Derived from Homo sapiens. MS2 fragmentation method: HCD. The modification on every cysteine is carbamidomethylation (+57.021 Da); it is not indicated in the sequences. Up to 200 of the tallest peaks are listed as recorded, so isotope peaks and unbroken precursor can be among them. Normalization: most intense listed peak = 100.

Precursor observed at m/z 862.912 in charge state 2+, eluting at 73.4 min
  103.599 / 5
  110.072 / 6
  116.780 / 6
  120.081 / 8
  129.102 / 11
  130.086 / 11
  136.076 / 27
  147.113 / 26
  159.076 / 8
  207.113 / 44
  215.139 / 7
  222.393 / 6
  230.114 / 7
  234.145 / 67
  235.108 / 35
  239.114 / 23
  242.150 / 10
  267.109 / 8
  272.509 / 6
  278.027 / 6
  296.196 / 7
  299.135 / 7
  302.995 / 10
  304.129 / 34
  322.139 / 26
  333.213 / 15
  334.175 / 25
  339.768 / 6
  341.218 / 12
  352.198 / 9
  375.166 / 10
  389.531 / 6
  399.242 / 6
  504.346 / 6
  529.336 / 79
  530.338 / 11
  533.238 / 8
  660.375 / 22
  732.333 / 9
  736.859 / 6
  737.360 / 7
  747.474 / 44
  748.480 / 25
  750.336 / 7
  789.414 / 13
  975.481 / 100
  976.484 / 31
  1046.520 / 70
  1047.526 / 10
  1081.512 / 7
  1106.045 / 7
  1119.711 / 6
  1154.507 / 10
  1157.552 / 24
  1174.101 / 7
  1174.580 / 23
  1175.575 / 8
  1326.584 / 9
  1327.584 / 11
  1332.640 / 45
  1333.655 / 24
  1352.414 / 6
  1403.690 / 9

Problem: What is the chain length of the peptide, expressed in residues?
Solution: The peptide is 17 residues long.

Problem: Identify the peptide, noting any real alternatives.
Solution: SFSAGTQAGEEMPVVSK
Estimated confidence: confident, 99%
Alternatives: none in contention

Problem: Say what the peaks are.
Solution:
| m/z | ion |
|---|---|
| 147.113 | y1 |
| 234.145 | y2 |
| 333.213 | y3 |
| 529.336 | y5 |
| 660.375 | y6 |
| 789.414 | y7 |
| 975.481 | y9 |
| 1046.520 | y10 |
| 1174.580 | y11 |
| 1332.640 | y13 |
| 1403.690 | y14 |
| 235.108 | b2 |
| 322.139 | b3 |
| 750.336 | b8 |
| 129.102 | y1-H2O |
| 130.086 | y1-NH3 |
| 1157.552 | y11-NH3 |
| 736.859 | y15-H2O++ |
| 304.129 | b3-H2O |
| 375.166 | b4-H2O |
| 533.238 | b6-H2O |
| 732.333 | b8-H2O |
| 207.113 | a2 |
| 159.076 | int(SA) |
| 230.114 | int(TQ) |
| 296.196 | int(PVV) |
| 120.081 | imm F |
| 530.338 | y5 isotope |
| 737.360 | y15-H2O++ isotope |
| 976.484 | y9 isotope |
| 1047.526 | y10 isotope |
| 1175.575 | y11 isotope |
| 1333.655 | y13 isotope |